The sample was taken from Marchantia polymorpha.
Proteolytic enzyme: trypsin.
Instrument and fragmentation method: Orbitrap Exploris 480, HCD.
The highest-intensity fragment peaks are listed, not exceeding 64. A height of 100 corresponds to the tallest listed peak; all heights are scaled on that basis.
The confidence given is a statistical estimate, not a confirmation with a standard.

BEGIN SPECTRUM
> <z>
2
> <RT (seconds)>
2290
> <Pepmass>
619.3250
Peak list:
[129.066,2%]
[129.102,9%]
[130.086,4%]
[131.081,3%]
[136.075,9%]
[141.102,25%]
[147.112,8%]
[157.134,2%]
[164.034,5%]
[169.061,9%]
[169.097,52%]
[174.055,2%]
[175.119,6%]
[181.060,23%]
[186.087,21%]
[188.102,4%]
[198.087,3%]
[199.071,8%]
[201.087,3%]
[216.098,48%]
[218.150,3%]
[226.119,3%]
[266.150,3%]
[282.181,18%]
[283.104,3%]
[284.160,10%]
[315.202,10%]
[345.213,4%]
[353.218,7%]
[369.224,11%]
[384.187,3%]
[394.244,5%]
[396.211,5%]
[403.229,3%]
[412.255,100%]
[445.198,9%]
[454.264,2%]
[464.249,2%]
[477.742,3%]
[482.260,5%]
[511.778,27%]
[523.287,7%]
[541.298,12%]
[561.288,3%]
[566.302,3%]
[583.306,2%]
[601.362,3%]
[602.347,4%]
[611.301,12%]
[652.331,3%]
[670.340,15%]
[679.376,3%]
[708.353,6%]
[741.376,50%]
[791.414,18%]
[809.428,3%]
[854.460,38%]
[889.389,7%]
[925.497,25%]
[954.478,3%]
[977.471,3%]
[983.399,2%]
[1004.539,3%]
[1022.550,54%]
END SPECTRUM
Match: SQPAIAEEPPAK
Confidence in the match: 0.99
Other candidates: nothing close
Theoretical neutral mass: 1236.6350 Da
Error: +0.3 ppm
Bonds covered: 10 of 11
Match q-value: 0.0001
Order not shown by the fragments: S1-Q2
Peak labels: 129.102 (y1-H2O+) | 130.086 (y1-NH3+) | 141.102 (int(PA-CO)) | 147.112 (y1+) | 169.097 (int(PA)) | 188.102 (a2+) | 198.087 (b2-H2O+) | 199.071 (b2-NH3+) | 201.087 (int(AE)) | 216.098 (b2+) | 218.150 (y2+) | 226.119 (int(QP)) | 266.150 (int(PPA)) | 282.181 (int(PAI)) | 315.202 (y3+) | 353.218 (int(PAIA)) | 384.187 (b4+) | 394.244 (y4-H2O+) | 412.255 (y4+) | 482.260 (int(PAIAE)) | 511.778 (y10++) | 523.287 (y5-H2O+) | 541.298 (y5+) | 611.301 (int(PAIAEE)) | 652.331 (y6-H2O+) | 670.340 (y6+) | 741.376 (y7+) | 854.460 (y8+) | 925.497 (y9+) | 1004.539 (y10-H2O+) | 1022.550 (y10+)